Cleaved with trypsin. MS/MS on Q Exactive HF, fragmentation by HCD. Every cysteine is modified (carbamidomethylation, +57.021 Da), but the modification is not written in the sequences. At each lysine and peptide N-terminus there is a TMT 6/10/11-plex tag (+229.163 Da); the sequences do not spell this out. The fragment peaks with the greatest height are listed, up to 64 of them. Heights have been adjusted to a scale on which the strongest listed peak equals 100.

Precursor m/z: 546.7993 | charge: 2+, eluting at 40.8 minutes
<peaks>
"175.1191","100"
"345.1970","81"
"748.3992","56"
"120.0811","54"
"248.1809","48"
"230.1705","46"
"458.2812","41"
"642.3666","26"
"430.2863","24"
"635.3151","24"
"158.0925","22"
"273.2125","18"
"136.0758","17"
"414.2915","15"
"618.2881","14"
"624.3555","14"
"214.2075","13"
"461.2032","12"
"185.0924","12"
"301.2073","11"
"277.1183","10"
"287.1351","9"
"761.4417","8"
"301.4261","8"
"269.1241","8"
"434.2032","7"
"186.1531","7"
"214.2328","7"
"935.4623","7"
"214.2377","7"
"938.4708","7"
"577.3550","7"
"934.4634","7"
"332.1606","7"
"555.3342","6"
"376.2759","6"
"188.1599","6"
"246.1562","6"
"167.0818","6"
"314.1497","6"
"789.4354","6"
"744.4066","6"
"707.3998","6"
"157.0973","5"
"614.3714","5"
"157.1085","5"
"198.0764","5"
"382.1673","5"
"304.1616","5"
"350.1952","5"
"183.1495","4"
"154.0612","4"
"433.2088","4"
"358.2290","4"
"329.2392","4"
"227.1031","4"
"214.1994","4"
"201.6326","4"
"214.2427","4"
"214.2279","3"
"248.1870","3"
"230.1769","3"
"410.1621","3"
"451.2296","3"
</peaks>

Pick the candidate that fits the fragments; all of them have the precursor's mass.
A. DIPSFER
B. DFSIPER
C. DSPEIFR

DIPSFER, choice A. Counting the matched b and y ions gives 10 for A, 5 for B and 3 for C.

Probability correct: 99%
Identified fragments: y1 +R 175.1191; y2 +E 304.1616; y3 +F 451.2296; y5 +PS 635.3151; y6 +I 748.3992; b1 +D 345.1970; b2 +I 458.2812; b3 +P 555.3342; b4 +S 642.3666; b5 +F 789.4354; y1-H2O 157.1085; y1-NH3 158.0925; y2-NH3 287.1351; y3-NH3 434.2032; y5-NH3 618.2881; b4-H2O 624.3555; a2 430.2863; a4 614.3714; a5 761.4417; internal PS-CO 157.0973; internal PS-H2O 167.0818; internal PS 185.0924; internal FE 277.1183; internal PSF-H2O 314.1497; internal PSF 332.1606; internal PSFE 461.2032; Imm-F 120.0811; cleaved tag 230.1705